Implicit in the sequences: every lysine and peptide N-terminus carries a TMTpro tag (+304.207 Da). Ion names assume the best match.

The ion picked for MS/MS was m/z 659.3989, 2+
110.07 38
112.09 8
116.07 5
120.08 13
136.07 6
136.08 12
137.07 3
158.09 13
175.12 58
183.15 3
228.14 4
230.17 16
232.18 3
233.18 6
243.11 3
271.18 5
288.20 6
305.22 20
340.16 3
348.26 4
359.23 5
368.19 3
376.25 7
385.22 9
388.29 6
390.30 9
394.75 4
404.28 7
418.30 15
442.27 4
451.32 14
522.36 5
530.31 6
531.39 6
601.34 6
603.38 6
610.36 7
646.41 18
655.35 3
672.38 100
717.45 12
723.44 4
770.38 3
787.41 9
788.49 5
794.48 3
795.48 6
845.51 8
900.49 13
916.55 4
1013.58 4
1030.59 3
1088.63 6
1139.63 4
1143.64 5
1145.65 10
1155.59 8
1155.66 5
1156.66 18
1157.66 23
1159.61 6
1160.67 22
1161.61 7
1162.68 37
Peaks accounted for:
imm R-NH3 112.09
y(1)-NH3 158.09
y(1) 175.12
int(NL) 228.14
int(GAN) 243.11
y(2)-NH3 271.18
y(2) 288.20
whole tag 305.22
y(3)-NH3 385.22
a(1) 390.30
b(1) 418.30
y(5) 530.31
b(2) 531.39
y(6) 601.34
b(3) 646.41
y(7)-NH3 655.35
y(7) 672.38
b(4) 717.45
y(8)-NH3 770.38
y(8) 787.41
b(5) 788.49
b(6) 845.51
y(9) 900.49
b(7) 916.55
b(8) 1030.59
Best hit: LLDAAGANLR
Assignment confidence: 99%
Mods: only the fixed ones; Chemical formula: C51[13C]7H101N15[15N]2O17; Monoisotopic mass: 1316.7737 Da; Precursor error: +7.2 ppm; Bond coverage: 9 of 9; Species: Mus musculus; Precursor neutral mass: 1316.783 Da; Order not fixed by the main ion series: none

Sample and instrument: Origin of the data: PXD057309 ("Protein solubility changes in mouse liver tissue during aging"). Source organism: Mus musculus. Sample details: run type: fraction series; material: liver; fraction: 48. Enzyme: trypsin. Instrument: Orbitrap Exploris 480, HCD.